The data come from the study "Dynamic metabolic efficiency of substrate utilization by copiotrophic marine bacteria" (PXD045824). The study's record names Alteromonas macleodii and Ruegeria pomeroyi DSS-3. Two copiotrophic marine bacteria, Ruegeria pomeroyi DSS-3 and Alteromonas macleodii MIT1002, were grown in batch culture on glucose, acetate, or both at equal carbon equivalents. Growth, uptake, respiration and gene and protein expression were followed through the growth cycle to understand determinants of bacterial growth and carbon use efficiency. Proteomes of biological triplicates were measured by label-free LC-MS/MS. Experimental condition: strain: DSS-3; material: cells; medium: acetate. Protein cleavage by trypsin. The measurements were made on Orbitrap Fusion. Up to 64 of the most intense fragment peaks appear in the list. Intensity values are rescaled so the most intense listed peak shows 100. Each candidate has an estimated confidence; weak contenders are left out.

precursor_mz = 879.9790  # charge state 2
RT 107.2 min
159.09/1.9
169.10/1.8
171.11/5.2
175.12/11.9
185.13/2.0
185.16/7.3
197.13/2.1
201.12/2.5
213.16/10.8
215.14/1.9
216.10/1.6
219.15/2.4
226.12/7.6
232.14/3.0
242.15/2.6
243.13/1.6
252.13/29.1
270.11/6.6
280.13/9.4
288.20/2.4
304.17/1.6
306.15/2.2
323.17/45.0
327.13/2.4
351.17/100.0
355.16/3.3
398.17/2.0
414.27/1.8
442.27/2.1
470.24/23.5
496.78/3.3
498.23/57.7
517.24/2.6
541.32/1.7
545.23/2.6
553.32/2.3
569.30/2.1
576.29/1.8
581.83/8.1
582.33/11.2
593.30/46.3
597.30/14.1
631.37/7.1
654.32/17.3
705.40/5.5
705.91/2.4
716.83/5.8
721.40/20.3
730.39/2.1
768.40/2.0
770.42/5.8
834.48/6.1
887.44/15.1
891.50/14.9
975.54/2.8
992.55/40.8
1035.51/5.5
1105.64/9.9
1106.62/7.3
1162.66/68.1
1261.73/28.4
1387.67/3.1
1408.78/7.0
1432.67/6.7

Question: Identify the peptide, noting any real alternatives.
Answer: {"(pyro)-QPAAFVGITGIKPTYGR": "confident, 99%"}

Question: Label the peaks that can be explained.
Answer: {"175.12": "y1", "232.14": "y2", "593.30": "y5", "721.40": "y6", "834.48": "y7", "891.50": "y8", "992.55": "y9", "496.78": "y9++", "1105.64": "y10", "553.32": "y10++", "1162.66": "y11", "581.83": "y11++", "1261.73": "y12", "631.37": "y12++", "1408.78": "y13", "280.13": "b3", "351.17": "b4", "498.23": "b5", "597.30": "b6", "654.32": "b7", "252.13": "a3", "323.17": "a4", "470.24": "a5", "569.30": "a6", "169.10": "int. PA", "171.11": "int. GI", "197.13": "int. IT-H2O", "215.14": "int. IT", "304.17": "int. FVG", "582.33": "y11++ isotope"}